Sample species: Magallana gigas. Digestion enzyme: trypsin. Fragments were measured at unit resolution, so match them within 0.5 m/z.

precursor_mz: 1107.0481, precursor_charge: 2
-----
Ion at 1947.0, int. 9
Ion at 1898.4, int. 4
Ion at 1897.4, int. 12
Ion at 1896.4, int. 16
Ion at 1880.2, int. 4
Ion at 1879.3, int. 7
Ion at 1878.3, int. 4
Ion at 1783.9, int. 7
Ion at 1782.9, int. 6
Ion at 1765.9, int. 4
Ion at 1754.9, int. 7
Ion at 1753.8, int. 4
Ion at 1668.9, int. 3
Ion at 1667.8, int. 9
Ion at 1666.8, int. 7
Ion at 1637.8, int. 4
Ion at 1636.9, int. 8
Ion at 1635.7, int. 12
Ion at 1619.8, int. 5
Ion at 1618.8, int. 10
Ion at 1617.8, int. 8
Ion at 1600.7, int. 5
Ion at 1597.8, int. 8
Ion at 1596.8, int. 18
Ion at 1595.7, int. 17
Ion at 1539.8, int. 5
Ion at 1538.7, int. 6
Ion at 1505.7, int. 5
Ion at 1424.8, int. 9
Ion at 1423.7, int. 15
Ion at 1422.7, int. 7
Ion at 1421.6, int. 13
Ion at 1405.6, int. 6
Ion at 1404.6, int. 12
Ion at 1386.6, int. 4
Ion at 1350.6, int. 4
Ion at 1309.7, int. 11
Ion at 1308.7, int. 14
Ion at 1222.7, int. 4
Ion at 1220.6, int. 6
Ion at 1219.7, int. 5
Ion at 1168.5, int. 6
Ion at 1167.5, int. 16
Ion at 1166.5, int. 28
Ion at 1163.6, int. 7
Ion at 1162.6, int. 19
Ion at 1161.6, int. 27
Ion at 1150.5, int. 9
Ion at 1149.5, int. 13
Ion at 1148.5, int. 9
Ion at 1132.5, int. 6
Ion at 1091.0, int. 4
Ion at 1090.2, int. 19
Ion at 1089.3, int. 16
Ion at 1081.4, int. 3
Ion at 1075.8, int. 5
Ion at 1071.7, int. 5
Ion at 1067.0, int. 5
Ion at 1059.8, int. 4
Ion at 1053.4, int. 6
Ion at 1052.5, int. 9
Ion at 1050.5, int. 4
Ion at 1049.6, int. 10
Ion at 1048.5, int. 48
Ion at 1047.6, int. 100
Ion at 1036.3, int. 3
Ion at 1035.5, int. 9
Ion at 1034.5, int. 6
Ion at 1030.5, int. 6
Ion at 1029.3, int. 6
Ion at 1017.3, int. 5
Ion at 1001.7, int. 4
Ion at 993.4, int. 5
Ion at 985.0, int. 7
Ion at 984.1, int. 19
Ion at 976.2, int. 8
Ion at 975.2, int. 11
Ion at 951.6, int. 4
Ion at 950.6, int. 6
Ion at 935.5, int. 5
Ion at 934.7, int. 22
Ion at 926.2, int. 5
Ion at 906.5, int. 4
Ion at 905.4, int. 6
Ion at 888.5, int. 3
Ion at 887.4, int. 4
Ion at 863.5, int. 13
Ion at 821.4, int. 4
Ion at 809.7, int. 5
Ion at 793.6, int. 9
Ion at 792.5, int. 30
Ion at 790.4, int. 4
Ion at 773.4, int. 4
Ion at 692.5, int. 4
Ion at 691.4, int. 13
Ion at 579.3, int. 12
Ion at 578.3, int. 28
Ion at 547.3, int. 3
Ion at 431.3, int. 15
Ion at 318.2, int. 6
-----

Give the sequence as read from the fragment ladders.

The precursor sits at m/z 1107.0481 with charge 2+, so the neutral mass is 2212.082 Da.

Starting from water plus a proton (19.018), the y series reads from the C-terminus:
y? 431.3: +412.3 = an open gap
y? 578.3: +147.0 = F
y? 691.4: +113.1 = L/I
y? 792.5: +101.1 = T
y? 863.5: +71.0 = A
y? 950.6: +87.1 = S
y? 1047.6: +97.0 = P
y? 1161.6: +114.0 = N
y? 1308.7: +147.1 = F
y? 1423.7: +115.0 = D
y? 1538.7: +115.0 = D
y? 1595.7: +57.0 = G
y? 1666.8: +71.1 = A
y? 1753.8: +87.0 = S
Step from the last y ion to MH+: 459.3 = an open gap

Here is the b series, read from the N-terminus and starting from a proton (1.007):
b? 547.3: +546.3 = an open gap
b? 790.4: +243.1 = a gap that fits D + K/Q, or E + N, or G + W, or R + S (order open)
b? 905.4: +115.0 = D
b? 1052.5: +147.1 = F
b? 1166.5: +114.0 = N
b? 1350.6: +184.1 = a gap that fits A + L/I, or P + S (order open)
b? 1421.6: +71.0 = A
b? 1635.7: +214.1 = a gap that fits D + V, or L/I + T (order open)
b? 1782.9: +147.2 = F
Last b ion to MH+ minus water: 412.2 = an open gap

From these steps alone: [gap 459.3]SAGDDFNPSATLF[gap 412.3]. Any L could be I.

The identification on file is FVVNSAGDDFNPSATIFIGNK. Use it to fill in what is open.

The gap of 459.3 is FVVN, calculated 459.248.
The gap of 412.3 is IGNK, calculated 412.243.
Calculated mass 2212.080 Da; observed 2212.082 Da.

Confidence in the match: confident, 99%
Explained peaks: y4 at 431.3, b5 at 547.3, y5 at 578.3, y5 isotope at 579.3, y6 at 691.4, y6 isotope at 692.5, b8-NH3 at 773.4, b8 at 790.4, y7 at 792.5, y7 isotope at 793.6, y8 at 863.5, b9-H2O at 887.4, b9 at 905.4, b9 isotope at 906.5, y18++ at 934.7, y9 at 950.6, y9 isotope at 951.6, y19-H2O++ at 975.2, y19++ at 984.1, y10-NH3 at 1030.5, b10-H2O at 1034.5, b10-NH3 at 1035.5, b10-NH3 isotope at 1036.3, y10 at 1047.6, y10 isotope at 1048.5, b10 at 1052.5, b10 isotope at 1053.4, b11-H2O at 1148.5, b11-NH3 at 1149.5, b11-NH3 isotope at 1150.5, y11 at 1161.6, y11 isotope at 1162.6, b11 at 1166.5, b11 isotope at 1167.5, y12 at 1308.7, y12 isotope at 1309.7, b13 at 1350.6, b14-NH3 at 1404.6, b14 at 1421.6, b14 isotope at 1422.7, y13 at 1423.7, y13 isotope at 1424.8, b15-NH3 at 1505.7, y14 at 1538.7, y14 isotope at 1539.8, y15 at 1595.7, y15 isotope at 1596.8, b16-H2O at 1617.8, b16-NH3 at 1618.8, b16-NH3 isotope at 1619.8, b16 at 1635.7, b16 isotope at 1636.9, y16 at 1666.8, y16 isotope at 1667.8, y17 at 1753.8, a17 at 1754.9, b17-NH3 at 1765.9, b17 at 1782.9, b17 isotope at 1783.9